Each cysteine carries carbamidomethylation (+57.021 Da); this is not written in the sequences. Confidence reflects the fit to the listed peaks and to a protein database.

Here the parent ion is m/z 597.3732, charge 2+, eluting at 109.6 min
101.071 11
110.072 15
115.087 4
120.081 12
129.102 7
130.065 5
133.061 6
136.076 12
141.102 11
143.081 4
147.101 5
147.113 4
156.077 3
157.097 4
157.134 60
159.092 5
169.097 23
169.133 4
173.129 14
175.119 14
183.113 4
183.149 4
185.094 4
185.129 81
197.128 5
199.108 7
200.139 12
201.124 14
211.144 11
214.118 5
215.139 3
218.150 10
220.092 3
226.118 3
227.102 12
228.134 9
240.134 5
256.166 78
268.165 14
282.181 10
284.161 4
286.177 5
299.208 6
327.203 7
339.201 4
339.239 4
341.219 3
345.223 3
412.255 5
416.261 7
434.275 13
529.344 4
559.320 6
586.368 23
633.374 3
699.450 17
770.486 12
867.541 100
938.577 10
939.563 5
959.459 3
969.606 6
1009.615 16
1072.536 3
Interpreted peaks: int. AA-CO 115.087, int. AP-CO 141.102, int. AA 143.081, a2 157.134, int. AP 169.097, y1 175.119, b2 185.129, int. AAP 240.134, b3 256.166, int. PAL 282.181, a4 299.208, b4 327.203, int. PALG 339.201, y3 345.223, y4 416.261, y9^2 434.275, y5 529.344, y6 586.368, y7 699.450, y8 770.486, y9 867.541, y10 938.577, y11 1009.615
Peptide: ALAAPALGLAAVR
Match probability: 99%
Mods: none
Molecular formula: C54H96N16O14
Calculated monoisotopic mass: 1192.7292 Da
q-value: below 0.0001
Species: Chlamydomonas reinhardtii
Residues the ladder does not order: A1-L2, A11-V12

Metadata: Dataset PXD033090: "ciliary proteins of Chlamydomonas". Organism of origin: Chlamydomonas reinhardtii. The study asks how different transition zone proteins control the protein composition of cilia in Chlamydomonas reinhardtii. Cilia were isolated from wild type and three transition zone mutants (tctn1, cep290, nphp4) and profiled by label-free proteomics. Conditions of this sample: strain: 21gr (CC-1690, mt+); genotype: wild type; material: cilia. Proteolytic enzyme: trypsin. For these measurements the instrument was Q Exactive HF and fragmentation was done by HCD.